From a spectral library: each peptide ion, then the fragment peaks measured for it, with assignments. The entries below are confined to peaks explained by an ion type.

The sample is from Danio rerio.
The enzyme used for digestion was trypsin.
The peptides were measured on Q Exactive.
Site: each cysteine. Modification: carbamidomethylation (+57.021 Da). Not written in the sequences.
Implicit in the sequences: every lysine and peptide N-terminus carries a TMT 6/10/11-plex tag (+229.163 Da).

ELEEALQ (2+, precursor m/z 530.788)
102.056 11 immonium E
147.077 54 y1
230.170 54 tag ion
243.134 6 y2-NH3
260.161 8 y2
331.217 9 a1
359.213 39 b1
472.297 28 b2
573.344 7 a3
601.339 61 b3
702.388 28 a4
730.382 100 b4
801.418 32 b5
Est. probability: 99%